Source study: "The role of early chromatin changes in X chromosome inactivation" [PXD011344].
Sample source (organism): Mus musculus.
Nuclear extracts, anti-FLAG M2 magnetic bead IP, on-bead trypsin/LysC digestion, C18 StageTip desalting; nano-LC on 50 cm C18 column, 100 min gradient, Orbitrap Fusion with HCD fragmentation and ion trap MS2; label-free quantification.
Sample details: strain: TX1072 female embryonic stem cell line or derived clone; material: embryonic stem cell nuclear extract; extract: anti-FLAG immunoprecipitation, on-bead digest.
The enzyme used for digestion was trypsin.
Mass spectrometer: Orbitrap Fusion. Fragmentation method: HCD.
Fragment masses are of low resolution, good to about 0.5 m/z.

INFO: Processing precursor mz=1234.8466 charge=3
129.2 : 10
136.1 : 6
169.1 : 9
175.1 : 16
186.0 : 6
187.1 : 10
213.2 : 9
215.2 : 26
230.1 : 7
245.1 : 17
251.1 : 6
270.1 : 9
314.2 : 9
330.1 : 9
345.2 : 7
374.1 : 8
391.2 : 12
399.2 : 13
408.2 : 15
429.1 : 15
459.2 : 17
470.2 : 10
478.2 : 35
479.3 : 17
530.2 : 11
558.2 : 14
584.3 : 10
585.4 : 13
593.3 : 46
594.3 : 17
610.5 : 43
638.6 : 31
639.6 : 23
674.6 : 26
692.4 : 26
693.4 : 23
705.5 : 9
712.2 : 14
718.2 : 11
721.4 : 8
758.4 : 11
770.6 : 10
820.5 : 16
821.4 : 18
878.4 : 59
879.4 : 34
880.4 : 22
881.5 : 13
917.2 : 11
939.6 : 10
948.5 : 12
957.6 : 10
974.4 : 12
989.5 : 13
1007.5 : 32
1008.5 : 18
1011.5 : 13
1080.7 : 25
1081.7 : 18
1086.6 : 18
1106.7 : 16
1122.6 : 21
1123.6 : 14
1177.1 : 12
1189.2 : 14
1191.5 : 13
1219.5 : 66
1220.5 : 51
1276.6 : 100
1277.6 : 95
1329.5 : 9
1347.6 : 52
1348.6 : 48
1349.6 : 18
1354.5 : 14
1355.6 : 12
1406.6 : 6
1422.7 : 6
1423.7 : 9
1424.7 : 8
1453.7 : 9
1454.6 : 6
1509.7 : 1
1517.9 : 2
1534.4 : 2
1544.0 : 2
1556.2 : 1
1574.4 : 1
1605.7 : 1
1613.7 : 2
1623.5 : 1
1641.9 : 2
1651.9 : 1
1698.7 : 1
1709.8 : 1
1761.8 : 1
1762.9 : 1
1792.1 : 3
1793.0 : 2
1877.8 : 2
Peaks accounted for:
y1	175.1
y3	391.2
y4	478.2
y5	593.3
y6	692.4
y7	821.4
y8	878.4
y9	1007.5
y10	1122.6
y11	1219.5
y11^2	610.5
y12	1276.6
y13	1347.6
y13^2	674.6
y18	1761.8
b2	215.2
b3	314.2
b4	429.1
b5	558.2
b6	721.4
b11	1354.5
b12	1453.7
y2-H2O	270.1
y3-NH3	374.1
a2	187.1
immonium Y	136.1
y5 isotope	594.3
y8 isotope	879.4
y9 isotope	1008.5
y10 isotope	1123.6
y11 isotope	1220.5
y12 isotope	1277.6
b11 isotope	1355.6
b12 isotope	1454.6
y18 isotope	1762.9
Sequence: VDVDEYDENKFVDEEDGGDGQAGPDEGEVDSCLR
Reliability: 99%
Competing matches: -
Molecular formula: C151H224N40O67S; Precursor mass error: +2.9 ppm; Bonds covered: 20 of 33; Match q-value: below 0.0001; Stretches of unproven order: V1-D2, D7-F11, D13-D16, G17-Q21, C32-L33